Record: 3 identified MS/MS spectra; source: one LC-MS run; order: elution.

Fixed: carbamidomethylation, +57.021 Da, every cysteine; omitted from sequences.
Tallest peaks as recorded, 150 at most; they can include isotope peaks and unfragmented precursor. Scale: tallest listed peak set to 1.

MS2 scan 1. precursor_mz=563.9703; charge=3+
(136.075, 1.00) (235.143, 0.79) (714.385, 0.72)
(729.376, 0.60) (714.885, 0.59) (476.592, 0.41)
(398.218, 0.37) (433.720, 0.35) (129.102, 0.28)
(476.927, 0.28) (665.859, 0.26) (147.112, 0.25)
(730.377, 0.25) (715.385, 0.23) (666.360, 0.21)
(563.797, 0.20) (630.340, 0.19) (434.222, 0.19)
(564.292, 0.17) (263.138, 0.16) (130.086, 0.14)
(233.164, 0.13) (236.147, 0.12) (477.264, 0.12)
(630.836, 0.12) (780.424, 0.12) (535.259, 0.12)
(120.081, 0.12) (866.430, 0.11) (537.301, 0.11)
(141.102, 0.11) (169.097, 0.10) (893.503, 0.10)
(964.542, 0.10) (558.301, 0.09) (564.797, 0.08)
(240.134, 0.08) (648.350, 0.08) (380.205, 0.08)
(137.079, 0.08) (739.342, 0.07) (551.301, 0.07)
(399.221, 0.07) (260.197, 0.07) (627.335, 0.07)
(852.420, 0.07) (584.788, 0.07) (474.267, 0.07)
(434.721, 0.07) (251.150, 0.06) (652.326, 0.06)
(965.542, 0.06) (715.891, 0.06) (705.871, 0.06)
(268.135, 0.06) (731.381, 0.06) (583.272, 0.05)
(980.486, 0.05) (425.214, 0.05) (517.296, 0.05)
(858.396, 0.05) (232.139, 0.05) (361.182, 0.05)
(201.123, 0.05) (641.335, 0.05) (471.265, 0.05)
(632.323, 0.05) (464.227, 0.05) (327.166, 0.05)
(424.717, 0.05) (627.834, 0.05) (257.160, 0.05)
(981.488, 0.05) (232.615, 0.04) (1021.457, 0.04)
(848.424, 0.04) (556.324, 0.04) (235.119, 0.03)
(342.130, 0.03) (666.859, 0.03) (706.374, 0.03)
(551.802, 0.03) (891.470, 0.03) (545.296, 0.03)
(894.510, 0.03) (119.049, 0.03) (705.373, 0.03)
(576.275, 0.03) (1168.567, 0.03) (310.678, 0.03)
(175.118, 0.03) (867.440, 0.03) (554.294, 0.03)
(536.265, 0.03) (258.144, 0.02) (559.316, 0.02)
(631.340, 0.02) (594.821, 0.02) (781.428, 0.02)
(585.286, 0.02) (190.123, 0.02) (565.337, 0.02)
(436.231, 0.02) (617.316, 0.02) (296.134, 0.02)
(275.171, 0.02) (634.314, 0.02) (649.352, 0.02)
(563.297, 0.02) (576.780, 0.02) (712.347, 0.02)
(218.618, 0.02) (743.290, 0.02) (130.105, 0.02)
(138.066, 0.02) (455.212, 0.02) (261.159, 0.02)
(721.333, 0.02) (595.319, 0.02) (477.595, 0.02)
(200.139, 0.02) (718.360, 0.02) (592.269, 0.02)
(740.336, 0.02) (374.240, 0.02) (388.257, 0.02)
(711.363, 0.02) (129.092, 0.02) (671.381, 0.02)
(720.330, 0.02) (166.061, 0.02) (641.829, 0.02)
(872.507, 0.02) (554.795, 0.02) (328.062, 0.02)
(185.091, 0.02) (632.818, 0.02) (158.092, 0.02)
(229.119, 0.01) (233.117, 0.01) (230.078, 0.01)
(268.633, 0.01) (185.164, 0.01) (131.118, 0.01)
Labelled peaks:
147.11  y1
260.20  y2
374.24  y3
537.30  y4
652.33  y5
780.42  y6
893.50  y7
964.54  y8
551.30  y9++
594.82  y10++
630.34  y11++
665.86  y12++
714.39  y13++
476.59  y13+++
263.14  b2
129.10  y1-H2O
130.09  y1-NH3
634.31  y5-H2O
474.27  y8-NH3++
705.37  y13-H2O++
705.87  y13-NH3++
235.14  a2
141.10  internal PA-CO
169.10  internal PA
240.13  internal PAA
296.13  internal ASH
327.17  internal PAAS
464.23  internal PAASH
535.26  internal PAASHA
136.08  Imm-Y
130.11  y1-H2O isotope
137.08  Imm-Y isotope
236.15  a2 isotope
476.93  y13+++ isotope
477.26  y13+++ 2nd isotope
477.60  y13+++ 3rd isotope
536.27  internal PAASHA isotope
551.80  y9++ isotope
595.32  y10++ isotope
630.84  y11++ isotope
631.34  y11++ 2nd isotope
666.36  y12++ isotope
666.86  y12++ 2nd isotope
706.37  y13-NH3++ isotope
714.89  y13++ isotope
715.39  y13++ 2nd isotope
715.89  y13++ 3rd isotope
781.43  y6 isotope
894.51  y7 isotope
965.54  y8 isotope
Assignment: YVPAASHAIKDYNIK, probability 99%
Mods: none | Monoisotopic mass: 1688.8886 Da | From protein: Carboxypeptidase (100119114, A0A7M7LNG0)

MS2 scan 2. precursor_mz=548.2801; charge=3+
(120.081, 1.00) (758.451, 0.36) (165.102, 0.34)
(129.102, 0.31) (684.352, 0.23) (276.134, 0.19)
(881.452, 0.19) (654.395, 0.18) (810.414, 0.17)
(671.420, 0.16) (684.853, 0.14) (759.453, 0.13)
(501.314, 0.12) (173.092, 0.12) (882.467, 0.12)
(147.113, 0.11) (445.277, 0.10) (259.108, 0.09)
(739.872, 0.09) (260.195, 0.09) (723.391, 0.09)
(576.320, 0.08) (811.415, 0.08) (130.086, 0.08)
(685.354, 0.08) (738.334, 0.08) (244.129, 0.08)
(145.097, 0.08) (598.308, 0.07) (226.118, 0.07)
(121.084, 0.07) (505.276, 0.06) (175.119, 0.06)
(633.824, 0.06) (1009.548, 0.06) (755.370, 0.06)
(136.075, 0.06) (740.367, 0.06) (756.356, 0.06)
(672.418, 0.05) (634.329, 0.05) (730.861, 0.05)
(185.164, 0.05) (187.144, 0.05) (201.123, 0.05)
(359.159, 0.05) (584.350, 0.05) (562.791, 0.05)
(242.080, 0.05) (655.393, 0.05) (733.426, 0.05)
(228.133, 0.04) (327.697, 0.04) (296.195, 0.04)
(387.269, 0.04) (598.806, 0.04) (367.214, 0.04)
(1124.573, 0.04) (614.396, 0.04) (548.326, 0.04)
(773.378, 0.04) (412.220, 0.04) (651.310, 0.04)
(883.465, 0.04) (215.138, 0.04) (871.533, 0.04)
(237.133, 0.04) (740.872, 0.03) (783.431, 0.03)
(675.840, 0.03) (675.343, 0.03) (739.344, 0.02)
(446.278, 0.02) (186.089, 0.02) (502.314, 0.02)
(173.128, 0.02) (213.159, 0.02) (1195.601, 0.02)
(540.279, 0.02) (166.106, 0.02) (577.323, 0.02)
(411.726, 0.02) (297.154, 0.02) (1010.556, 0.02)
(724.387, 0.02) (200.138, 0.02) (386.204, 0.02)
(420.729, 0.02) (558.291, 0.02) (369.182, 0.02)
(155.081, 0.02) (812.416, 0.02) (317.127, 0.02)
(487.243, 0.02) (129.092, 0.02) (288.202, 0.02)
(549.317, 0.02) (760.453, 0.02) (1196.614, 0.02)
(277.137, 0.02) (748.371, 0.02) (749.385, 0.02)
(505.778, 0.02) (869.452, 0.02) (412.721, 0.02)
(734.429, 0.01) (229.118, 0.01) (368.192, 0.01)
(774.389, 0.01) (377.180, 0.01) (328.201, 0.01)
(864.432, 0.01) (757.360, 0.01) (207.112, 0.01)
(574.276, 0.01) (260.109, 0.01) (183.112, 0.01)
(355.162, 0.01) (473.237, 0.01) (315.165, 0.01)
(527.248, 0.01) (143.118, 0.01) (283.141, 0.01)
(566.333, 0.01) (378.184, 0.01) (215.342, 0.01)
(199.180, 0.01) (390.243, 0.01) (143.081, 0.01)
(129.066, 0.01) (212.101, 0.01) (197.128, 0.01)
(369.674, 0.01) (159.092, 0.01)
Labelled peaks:
147.11  y1
260.20  y2
445.28  y4
576.32  y5
723.39  y6
810.41  y7
881.45  y8
1009.55  y9
505.28  y9++
1124.57  y10
562.79  y10++
1195.60  y11
598.31  y11++
633.82  y12++
684.35  y13++
748.37  y14++
276.13  b2
377.18  b3
129.10  y1-H2O
130.09  y1-NH3
864.43  y8-NH3
675.34  y13-H2O++
675.84  y13-NH3++
739.87  y14-NH3++
259.11  b2-NH3
143.08  internal AA
145.10  internal TA-CO
155.08  internal TA-H2O
173.09  internal TA
186.09  internal GQ
200.14  internal KA
244.13  internal DK
315.17  internal ADK
317.13  internal MGQ
386.20  internal AADK
120.08  Imm-F
121.08  Imm-F isotope
260.11  b2-NH3 isotope
277.14  b2 isotope
446.28  y4 isotope
505.78  y9++ isotope
577.32  y5 isotope
598.81  y11++ isotope
634.33  y12++ isotope
684.85  y13++ isotope
685.35  y13++ 2nd isotope
740.37  y14-NH3++ isotope
740.87  y14-NH3++ 2nd isotope
811.42  y7 isotope
812.42  y7 2nd isotope
1010.56  y9 isotope
1196.61  y11 isotope
Assignment: FQTAADKASFMGQLK, probability 99%
Mods: none | Monoisotopic mass: 1641.8185 Da | From protein: 60S ribosomal protein L3 (A0A7M7HF12)
Apparently also in the isolation window: QATKDAGTISGLNVLR (3+), giving y1 175.12, y2 288.20, y3 387.27, y4 501.31, y5 614.40, y6 671.42, y7 758.45, b8 773.38, y8 871.53

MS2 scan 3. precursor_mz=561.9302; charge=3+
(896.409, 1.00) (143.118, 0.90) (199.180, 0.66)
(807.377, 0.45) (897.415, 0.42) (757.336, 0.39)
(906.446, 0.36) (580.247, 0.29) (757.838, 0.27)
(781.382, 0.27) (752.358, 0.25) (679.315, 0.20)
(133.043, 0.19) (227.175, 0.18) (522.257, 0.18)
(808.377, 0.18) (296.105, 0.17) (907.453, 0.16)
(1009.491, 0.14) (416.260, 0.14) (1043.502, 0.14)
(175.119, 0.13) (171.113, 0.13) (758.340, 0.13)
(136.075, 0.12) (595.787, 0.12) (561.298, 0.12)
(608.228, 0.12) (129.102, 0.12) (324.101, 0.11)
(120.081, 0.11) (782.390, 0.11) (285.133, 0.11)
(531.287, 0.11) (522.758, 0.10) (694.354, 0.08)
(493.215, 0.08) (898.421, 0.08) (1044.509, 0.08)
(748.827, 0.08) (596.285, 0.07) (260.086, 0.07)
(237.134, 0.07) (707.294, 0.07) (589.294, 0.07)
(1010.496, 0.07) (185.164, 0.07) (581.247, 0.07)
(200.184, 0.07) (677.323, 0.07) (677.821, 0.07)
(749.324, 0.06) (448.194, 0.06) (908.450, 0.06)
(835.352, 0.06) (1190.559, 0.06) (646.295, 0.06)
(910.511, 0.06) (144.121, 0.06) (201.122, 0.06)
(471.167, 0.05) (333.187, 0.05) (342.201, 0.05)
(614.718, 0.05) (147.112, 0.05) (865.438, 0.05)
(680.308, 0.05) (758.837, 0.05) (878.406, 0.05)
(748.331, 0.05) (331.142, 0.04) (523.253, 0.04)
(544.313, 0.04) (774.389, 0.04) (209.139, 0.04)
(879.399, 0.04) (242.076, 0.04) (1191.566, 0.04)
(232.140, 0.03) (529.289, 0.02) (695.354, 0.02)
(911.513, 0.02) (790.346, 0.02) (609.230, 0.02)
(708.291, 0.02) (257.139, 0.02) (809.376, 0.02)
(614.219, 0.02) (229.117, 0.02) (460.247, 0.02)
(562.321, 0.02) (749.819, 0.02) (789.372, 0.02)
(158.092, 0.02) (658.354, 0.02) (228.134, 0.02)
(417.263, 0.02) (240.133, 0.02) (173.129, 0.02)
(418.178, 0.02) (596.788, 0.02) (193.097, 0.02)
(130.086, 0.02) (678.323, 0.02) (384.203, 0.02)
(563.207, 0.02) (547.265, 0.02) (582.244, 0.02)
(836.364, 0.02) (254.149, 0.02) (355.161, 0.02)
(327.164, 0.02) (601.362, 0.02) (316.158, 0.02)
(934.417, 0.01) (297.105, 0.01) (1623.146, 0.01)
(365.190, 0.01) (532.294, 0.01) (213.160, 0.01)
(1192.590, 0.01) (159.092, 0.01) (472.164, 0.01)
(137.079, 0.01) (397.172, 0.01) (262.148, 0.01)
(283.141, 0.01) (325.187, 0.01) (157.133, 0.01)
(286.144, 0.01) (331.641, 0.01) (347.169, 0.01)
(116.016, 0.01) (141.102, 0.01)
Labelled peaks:
175.12  y1
262.15  y2
333.19  y3
493.22  y4
580.25  y5
679.32  y6
807.38  y7
906.45  y8
1043.50  y9
522.26  y9++
1190.56  y10
595.79  y10++
677.32  y11++
757.34  y12++
171.11  b2
331.14  b3
158.09  y1-NH3
316.16  y3-NH3
789.37  y7-H2O
790.35  y7-NH3
748.33  y12-H2O++
748.83  y12-NH3++
143.12  a2
209.14  internal HV-CO
228.13  internal VQ
237.13  internal HV
257.14  internal FH-CO
285.13  internal FH
296.11  internal CY-CO
324.10  internal CY
365.19  internal HVQ
384.20  internal FHV
448.19  internal YFH
471.17  internal CYF
547.27  internal YFHV
608.23  internal CYFH
120.08  Imm-F
133.04  Imm-C(cam)
136.08  Imm-Y
137.08  Imm-Y isotope
144.12  a2 isotope
522.76  y9++ isotope
581.25  y5 isotope
596.29  y10++ isotope
596.79  y10++ 2nd isotope
609.23  internal CYFH isotope
677.82  y11++ isotope
678.32  y11++ 2nd isotope
749.32  y12-NH3++ isotope
757.84  y12++ isotope
758.34  y12++ 2nd isotope
758.84  y12++ 3rd isotope
808.38  y7 isotope
809.38  y7 2nd isotope
907.45  y8 isotope
908.45  y8 2nd isotope
1044.51  y9 isotope
1191.57  y10 isotope
Assignment: GICYFHVQVSCASR, probability 99%
Mods: only the fixed ones | Monoisotopic mass: 1682.7657 Da | From protein: Peptidase M20 dimerisation domain-containing protein (A0A7M7HCK2)

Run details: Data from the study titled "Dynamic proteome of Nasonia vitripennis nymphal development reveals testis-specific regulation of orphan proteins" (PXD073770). Material from Nasonia vitripennis was analysed. Proteolysis: trypsin. Recorded on Q Exactive HF.